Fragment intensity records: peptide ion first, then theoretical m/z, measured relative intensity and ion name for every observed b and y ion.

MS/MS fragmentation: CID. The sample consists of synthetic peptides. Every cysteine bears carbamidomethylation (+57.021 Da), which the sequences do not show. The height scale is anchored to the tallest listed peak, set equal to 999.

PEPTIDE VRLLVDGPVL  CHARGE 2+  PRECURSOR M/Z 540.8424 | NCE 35
231.170/10 <y2>
256.177/30 <b2>
328.223/50 <y3>
369.261/70 <b3>
377.235/10 <b7++>
385.245/150 <y4>
425.761/300 <b8++>
475.295/999 <b9++>
482.345/260 <b4>
491.308/90 <y9++>
500.271/490 <y5>
581.413/340 <b5>
599.340/80 <y6>
696.440/190 <b6>
712.424/20 <y7>
753.462/100 <b7>
825.508/60 <y8>
850.515/90 <b8>
949.583/210 <b9>

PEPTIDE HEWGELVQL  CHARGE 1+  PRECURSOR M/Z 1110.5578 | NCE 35
453.188/40 <b3>
510.210/20 <b4>
639.252/120 <b5>
752.336/360 <b6>
844.456/170 <y7>
851.405/999 <b7>
973.499/20 <y8>
979.463/589 <b8>

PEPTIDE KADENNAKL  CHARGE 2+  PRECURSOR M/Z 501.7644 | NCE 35
200.139/70 <b2>
260.197/180 <y2>
280.164/20 <y5++>
315.166/120 <b3>
331.234/50 <y3>
336.651/50 <b6++>
372.170/40 <b7++>
436.217/480 <b8++>
444.209/130 <b4>
445.277/749 <y4>
558.252/10 <b5>
559.320/110 <y5>
672.295/90 <b6>
688.362/140 <y6>
743.332/999 <b7>
803.389/190 <y7>
871.427/90 <b8>
874.427/360 <y8>

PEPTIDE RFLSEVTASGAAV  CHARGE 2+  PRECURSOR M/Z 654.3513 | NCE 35
189.123/10 <y2>
317.182/20 <y4>
404.214/70 <y5>
417.261/30 <b3>
452.748/10 <b8++>
475.251/50 <y6>
496.264/30 <b9++>
504.293/10 <b4>
524.775/90 <b10++>
560.293/889 <b11++>
576.299/110 <y7>
595.812/999 <b12++>
633.336/40 <b5>
675.367/20 <y8>
732.404/170 <b6>
833.452/110 <b7>
891.442/20 <y10>
904.489/190 <b8>
991.521/110 <b9>
1048.542/30 <b10>
1119.579/190 <b11>
1190.616/20 <b12>